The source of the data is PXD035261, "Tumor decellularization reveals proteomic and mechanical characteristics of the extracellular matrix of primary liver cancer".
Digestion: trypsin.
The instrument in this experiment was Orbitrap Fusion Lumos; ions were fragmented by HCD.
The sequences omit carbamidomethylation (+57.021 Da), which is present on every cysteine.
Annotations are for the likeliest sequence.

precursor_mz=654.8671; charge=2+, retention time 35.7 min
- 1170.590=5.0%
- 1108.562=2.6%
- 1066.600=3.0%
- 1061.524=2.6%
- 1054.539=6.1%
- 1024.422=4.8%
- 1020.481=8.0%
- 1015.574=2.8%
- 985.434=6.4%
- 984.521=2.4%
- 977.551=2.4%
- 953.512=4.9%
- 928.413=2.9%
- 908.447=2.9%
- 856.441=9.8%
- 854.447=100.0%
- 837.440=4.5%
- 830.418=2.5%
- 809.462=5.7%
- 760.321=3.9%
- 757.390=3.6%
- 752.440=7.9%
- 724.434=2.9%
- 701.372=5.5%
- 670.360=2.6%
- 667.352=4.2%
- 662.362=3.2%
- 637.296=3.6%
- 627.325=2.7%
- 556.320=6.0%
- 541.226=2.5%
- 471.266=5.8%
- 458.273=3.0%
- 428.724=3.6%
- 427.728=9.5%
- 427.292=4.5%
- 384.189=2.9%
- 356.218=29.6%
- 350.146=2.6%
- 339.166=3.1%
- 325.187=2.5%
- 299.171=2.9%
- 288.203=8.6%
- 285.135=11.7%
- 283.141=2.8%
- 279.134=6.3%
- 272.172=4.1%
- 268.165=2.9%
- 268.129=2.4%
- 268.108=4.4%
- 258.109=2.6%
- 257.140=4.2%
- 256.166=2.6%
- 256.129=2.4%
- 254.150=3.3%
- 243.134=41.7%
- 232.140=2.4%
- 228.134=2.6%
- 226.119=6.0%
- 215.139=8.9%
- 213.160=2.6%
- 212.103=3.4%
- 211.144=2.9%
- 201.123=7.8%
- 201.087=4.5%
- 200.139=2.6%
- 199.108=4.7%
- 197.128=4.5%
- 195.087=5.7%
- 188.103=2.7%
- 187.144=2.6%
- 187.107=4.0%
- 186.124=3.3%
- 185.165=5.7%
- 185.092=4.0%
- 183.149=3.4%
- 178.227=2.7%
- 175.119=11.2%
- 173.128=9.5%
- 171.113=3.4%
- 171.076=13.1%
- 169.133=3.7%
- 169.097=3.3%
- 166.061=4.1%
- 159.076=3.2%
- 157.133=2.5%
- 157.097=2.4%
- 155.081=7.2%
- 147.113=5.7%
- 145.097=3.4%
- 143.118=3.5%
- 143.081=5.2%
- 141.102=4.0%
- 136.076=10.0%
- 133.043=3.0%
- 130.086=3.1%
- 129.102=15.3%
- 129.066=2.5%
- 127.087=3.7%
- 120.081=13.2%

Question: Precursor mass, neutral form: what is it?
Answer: M = (m/z − 1.00728) × 2 = 1307.720 Da.

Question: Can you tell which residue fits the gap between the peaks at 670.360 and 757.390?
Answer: The interval measures 87.030 and matches serine (S), residue mass 87.032.

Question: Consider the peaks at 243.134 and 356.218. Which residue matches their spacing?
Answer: The separation is 113.084, consistent with leucine or isoleucine (L/I) at residue mass 113.084.

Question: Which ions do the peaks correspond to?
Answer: 175.119 -> y1 | 471.266 -> y5 | 670.360 -> y7 | 757.390 -> y8 | 854.447 -> y9 | 427.728 -> y9++ | 953.512 -> y10 | 1066.600 -> y11 | 243.134 -> b2 | 356.218 -> b3 | 215.139 -> a2 | 226.119 -> int(PGA) | 256.129 -> int(PSA) | 283.141 -> int(QPG) | 384.189 -> int(PSAQ)

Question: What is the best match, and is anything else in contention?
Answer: {"LELVPSAQPGAAR": "99%"}

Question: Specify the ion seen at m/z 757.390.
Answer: m/z 757.390 represents y8, namely the last 8 residues (SAQPGAAR), charge 1+.

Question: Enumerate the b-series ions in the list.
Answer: b2 and b3.

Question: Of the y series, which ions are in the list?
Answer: y1, y5, y7, y8, y9, y10 and y11.